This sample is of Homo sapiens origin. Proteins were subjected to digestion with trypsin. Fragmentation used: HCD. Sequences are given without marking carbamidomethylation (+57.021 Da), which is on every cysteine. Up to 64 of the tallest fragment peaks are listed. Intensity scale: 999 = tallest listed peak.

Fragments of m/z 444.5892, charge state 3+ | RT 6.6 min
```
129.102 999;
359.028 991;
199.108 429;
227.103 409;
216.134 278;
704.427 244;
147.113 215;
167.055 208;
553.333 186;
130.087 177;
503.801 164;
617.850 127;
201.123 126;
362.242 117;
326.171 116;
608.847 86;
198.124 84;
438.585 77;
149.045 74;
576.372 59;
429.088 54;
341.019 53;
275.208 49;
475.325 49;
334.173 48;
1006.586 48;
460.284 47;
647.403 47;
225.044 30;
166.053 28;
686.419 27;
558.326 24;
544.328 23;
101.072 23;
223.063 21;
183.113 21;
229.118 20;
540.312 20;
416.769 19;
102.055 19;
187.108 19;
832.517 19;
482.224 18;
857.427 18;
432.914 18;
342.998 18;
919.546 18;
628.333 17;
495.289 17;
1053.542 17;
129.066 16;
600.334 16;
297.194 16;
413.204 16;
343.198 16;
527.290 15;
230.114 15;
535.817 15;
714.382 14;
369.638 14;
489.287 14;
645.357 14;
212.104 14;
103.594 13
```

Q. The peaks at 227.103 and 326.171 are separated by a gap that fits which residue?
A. The distance between the peaks is 99.068, which fits the residue mass of valine (V), 99.068.

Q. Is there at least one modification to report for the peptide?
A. Negative.

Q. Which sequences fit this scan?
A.
- PEVSSKGATISKK (firm, 99%)

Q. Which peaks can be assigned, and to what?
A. y1 (147.113), y2 (275.208), y3 (362.242), y4 (475.325), y5 (576.372), y6 (647.403), y7 (704.427), y8 (832.517), y8^2+ (416.769), y9 (919.546), y9^2+ (460.284), y10 (1006.586), y10^2+ (503.801), y11^2+ (553.333), y12^2+ (617.850), b2 (227.103), b3 (326.171), b4 (413.204), b6 (628.333), b9 (857.427), y1-H2O (129.102), y1-NH3 (130.087), y7-H2O (686.419), y10-NH3^2+ (495.289), y11-H2O^2+ (544.328), y12-H2O^2+ (608.847), b5-H2O (482.224), b7-H2O^2+ (334.173), a2 (199.108), a6 (600.334), prec-H2O^3+ (438.585), int. GA-CO (101.072), int. GA (129.066), int. IS-H2O (183.113), int. VS (187.108), int. SK-H2O (198.124), int. IS (201.123), int. GAT-H2O (212.104), int. SK (216.134), int. EV (229.118), int. GAT (230.114), int. GATI (343.198), imm. E (102.055)

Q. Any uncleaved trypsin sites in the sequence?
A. 2, after K6 and K12.

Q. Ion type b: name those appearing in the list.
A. b2, b3, b4, b6 and b9.